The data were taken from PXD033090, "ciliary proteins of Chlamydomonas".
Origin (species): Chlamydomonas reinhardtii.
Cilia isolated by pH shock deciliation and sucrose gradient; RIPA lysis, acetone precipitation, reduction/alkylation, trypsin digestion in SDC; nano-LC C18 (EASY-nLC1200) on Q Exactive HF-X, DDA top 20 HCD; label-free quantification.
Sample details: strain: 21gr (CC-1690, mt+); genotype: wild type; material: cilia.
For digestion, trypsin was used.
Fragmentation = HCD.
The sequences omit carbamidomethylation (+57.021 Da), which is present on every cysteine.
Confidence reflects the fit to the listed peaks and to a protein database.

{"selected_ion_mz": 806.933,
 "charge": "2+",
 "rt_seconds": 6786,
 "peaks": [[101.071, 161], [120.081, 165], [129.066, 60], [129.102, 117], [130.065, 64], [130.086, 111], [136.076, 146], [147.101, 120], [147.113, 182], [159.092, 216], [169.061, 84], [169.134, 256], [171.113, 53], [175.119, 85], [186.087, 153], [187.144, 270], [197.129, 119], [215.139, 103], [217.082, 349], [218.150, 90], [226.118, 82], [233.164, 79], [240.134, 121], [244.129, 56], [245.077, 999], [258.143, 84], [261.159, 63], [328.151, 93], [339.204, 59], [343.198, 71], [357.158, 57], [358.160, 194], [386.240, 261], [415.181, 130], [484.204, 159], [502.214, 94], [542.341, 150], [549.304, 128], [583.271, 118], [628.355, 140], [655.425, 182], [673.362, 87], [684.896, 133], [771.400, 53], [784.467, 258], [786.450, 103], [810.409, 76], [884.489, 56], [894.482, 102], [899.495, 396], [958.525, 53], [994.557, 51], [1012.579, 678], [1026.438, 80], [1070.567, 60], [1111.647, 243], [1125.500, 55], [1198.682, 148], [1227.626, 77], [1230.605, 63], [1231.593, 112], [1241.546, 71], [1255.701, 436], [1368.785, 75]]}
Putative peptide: DELGSVLDELRPAAK (very strong)
Elemental formula: C69H117N19O25; Monoisotopic mass: 1611.8468 Da; Explained intensity: 63%; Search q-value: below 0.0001; Measured neutral mass: 1611.851 Da
Labelled peaks: 129.102: y1-H2O, 130.086: y1-NH3, 147.113: y1, 171.113: internal LG, 217.082: a2, 218.150: y2, 226.118: internal GSV-H2O, 240.134: internal PAA, 244.129: internal GSV, 245.077: b2, 258.143: internal LGS, 358.160: b3, 386.240: y4, 415.181: b4, 484.204: b5-H2O, 502.214: b5, 542.341: y5, 583.271: b6-H2O, 628.355: y12^2+, 655.425: y6, 684.896: y13^2+, 784.467: y7, 899.495: y8, 1012.579: y9, 1111.647: y10, 1198.682: y11, 1227.626: b11, 1255.701: y12, 1368.785: y13